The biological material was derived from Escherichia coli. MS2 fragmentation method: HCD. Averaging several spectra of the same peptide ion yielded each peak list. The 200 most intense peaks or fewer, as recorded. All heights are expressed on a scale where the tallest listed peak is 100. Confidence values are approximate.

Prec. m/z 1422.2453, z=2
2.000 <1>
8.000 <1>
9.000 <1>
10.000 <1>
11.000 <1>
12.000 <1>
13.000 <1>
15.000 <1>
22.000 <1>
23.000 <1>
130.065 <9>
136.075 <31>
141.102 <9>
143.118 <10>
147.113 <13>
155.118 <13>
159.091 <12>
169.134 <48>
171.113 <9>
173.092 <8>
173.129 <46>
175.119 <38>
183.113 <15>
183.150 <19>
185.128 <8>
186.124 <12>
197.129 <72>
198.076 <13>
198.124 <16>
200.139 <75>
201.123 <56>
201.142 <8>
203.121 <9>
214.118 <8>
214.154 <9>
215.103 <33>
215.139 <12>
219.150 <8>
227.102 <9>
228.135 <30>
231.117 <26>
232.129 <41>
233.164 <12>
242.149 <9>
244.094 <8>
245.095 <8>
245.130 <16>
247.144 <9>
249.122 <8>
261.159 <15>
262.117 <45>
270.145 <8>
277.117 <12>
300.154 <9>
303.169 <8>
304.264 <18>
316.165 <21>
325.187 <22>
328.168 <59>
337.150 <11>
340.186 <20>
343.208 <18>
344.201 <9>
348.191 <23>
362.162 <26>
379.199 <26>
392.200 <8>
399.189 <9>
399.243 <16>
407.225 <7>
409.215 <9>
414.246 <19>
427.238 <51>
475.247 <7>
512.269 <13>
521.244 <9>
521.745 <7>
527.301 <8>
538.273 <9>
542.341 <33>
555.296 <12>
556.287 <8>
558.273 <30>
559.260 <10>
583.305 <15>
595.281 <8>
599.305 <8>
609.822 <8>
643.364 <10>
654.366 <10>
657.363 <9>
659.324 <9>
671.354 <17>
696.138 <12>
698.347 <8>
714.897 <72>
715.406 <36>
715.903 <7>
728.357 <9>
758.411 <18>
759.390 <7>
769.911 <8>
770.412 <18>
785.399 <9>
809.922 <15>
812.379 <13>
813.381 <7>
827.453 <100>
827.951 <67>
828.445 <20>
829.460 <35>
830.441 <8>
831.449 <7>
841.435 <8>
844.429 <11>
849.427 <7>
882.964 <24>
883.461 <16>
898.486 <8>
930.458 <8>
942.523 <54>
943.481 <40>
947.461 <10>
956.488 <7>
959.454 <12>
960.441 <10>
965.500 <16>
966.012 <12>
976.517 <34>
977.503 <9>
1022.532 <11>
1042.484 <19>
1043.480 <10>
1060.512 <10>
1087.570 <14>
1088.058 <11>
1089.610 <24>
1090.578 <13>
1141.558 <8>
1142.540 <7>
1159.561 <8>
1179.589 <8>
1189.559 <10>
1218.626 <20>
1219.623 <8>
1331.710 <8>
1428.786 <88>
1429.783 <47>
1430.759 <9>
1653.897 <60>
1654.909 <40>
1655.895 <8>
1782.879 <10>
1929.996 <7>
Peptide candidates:
* NLPVMVM[Oxidation]LFEPQPLELFATDKAPAR: 98%
Modifications: oxidation on M7; Formula: C130H207N31O36S2; Calculated monoisotopic mass: 2842.4761 Da; Intensity explained: 44%; Cleavages seen: 17 of 24; Protein: Bifunctional riboflavin kinase/FMN adenylyltransferase (ribF, P0AG40); Protein's organism: Escherichia coli; Residues the ladder does not order: N1-L2, V4-M5, M7-L8, F9-E10, P11-Q12, L14-E15, P23-A24
Peak identities: 175.119 is y1, 200.139 is a2, 201.142 is a2 isotope, 228.135 is b2, 325.187 is b3, 328.168 is internal PVM, 340.186 is internal PLE, 343.208 is y3, 407.225 is b4-17, 414.246 is y4, 427.238 is internal PVMV, 527.301 is a5, 538.273 is b5-17, 542.341 is y5, 555.296 is b5, 654.366 is b6, 657.363 is y6, 714.897 is y13^2+, 715.406 is y13^2+ isotope, 715.903 is y13^2+ 2nd isotope, 758.411 is y7, 769.911 is y14-18^2+, 770.412 is y14-17^2+, 827.453 is y15^2+, 827.951 is y15^2+ isotope, 828.445 is y15^2+ 2nd isotope, 829.460 is y8, 882.964 is y16-18^2+, 883.461 is y16-18^2+ isotope, 956.488 is y17-18^2+, 965.500 is y17^2+, 966.012 is y17^2+ isotope, 976.517 is y9, 1089.610 is y10, 1331.710 is y12, 1428.786 is y13, 1429.783 is y13 isotope, 1653.897 is y15, 1654.909 is y15 isotope, 1655.895 is y15 2nd isotope, 1929.996 is y17